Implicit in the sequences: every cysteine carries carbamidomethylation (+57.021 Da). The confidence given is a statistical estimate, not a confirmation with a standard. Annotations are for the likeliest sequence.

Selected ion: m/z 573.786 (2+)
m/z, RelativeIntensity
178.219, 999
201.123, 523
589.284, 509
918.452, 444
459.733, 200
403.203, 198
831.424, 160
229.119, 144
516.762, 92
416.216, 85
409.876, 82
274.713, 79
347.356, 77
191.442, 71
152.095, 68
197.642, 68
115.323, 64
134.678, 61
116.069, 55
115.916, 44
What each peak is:
m/z 403.203: y3
m/z 589.284: y4
m/z 831.424: y5
m/z 416.216: y5²⁺
m/z 918.452: y6
m/z 459.733: y6²⁺
m/z 229.119: b2
m/z 201.123: a2
Proposed sequence: DISK[GG]WNNR
Estimated probability: 99%
PTMs: a diglycine remnant of ubiquitin on K4
Calculated mass: 1145.5578 Da
Bond coverage: 4 of 7
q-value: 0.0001
Protein match: PRA1 family protein 3 (ARL6IP5, O75915)
Species: Homo sapiens
Stretches of unproven order: D1-I2, N6-R8

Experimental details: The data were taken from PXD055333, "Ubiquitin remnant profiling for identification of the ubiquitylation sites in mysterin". The sample was obtained from Homo sapiens. The study maps ubiquitylation sites in the ubiquitin ligase mysterin by ubiquitin remnant (K-ε-GG) profiling. HEK293T cells transiently expressed FLAG-tagged wild-type mysterin or its RING finger, RZ finger, ATPase, or combined mutants, or an empty mock control, each in duplicate. Sample details: strain: HEK293T; material: cells; genotype: mysterin RING finger and ATPase mutant (H4014N/K2426A/K2775A) overexpression; extract: K-ε-GG ubiquitin remnant peptide enrichment. Protein digestion was performed with trypsin. Instrument and fragmentation method: Orbitrap Fusion Lumos, HCD.